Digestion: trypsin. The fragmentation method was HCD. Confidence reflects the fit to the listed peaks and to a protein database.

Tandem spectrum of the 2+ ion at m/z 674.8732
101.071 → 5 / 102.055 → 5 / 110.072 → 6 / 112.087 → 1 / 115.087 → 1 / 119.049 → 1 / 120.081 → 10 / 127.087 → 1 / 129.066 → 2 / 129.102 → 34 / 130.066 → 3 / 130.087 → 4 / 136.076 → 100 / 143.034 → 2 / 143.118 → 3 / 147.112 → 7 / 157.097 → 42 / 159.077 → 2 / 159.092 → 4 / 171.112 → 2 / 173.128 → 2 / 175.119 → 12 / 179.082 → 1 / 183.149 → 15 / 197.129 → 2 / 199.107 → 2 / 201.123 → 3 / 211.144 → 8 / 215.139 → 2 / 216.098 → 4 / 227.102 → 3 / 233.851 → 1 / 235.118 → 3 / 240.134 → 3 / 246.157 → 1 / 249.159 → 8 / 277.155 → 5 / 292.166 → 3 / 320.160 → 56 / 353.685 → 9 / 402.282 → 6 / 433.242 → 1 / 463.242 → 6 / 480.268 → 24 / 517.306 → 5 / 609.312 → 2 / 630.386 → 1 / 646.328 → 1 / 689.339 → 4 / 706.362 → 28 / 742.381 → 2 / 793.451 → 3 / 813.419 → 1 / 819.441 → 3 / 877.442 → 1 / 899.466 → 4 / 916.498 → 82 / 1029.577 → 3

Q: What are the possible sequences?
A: (carb)-IYIPLPEPHAR
How sure: 99%

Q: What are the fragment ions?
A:
m/z 102.055: E immonium
m/z 110.072: H immonium
m/z 112.087: R-NH3 immonium
m/z 129.102: a1
m/z 136.076: Y immonium
m/z 157.097: b1
m/z 175.119: y1
m/z 183.149: int. IP-CO
m/z 199.107: int. PE-CO
m/z 211.144: int. IP
m/z 227.102: int. PE
m/z 235.118: int. PH
m/z 246.157: y2
m/z 249.159: int. YI-CO
m/z 277.155: int. YI
m/z 292.166: a2
m/z 320.160: b2
m/z 353.685: y6 2+
m/z 433.242: b3
m/z 463.242: y4-NH3
m/z 480.268: y4
m/z 609.312: y5
m/z 689.339: y6-NH3
m/z 706.362: y6
m/z 819.441: y7
m/z 899.466: y8-NH3
m/z 916.498: y8
m/z 1029.577: y9

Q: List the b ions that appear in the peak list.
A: b1, b2 and b3.

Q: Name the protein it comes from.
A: Vacuolar protein sorting-associated protein 4B (VPS4B, O75351), residues 296 to 306.